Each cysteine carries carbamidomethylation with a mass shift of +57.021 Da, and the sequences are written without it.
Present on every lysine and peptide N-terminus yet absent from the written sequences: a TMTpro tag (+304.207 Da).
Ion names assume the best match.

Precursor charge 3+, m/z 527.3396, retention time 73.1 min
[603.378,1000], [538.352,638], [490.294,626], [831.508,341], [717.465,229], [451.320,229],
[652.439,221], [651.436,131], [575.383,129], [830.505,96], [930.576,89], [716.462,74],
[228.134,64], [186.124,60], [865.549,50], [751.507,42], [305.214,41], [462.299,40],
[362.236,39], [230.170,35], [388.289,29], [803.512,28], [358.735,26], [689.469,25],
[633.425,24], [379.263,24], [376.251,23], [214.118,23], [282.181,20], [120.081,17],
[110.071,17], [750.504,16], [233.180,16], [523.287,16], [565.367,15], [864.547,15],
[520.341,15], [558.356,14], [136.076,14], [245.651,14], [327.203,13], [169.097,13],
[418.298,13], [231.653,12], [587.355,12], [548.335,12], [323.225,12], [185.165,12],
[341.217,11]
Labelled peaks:
y1	451.320
y2	538.352
y3	651.436
y4	750.504
y5	864.547
b1	362.236
b2	490.294
b3	603.378
b4	716.462
b5	830.505
y2-H2O	520.341
y3-H2O	633.425
a2	462.299
a3	575.383
NV-CO internal	186.124
NV internal	214.118
IN internal	228.134
INV internal	327.203
IIN internal	341.217
cleaved tag	305.214
Peptide matches:
1. GQIINVLSK (99%)
Modifications: only the fixed ones
Chemical formula: C59[13C]14H128N14[15N]4O19
Calculated mass: 1578.9954 Da
Bonds covered: 8 of 8
From protein: Intersectin-1 (Itsn1, Q9WVE9)
Location: 1171-1179
Taxon: Rattus norvegicus
Residues whose order the peaks leave open: none

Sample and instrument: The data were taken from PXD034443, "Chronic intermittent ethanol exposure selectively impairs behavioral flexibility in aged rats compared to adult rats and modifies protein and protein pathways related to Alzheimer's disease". Derived from Rattus norvegicus. Experimental condition: material: hippocampus; time: young adult (8 weeks old at start); tmt mix: ethanol gavage and water gavage rats; fraction: 19. Protease: trypsin. Note that the instrument was Q Exactive HF.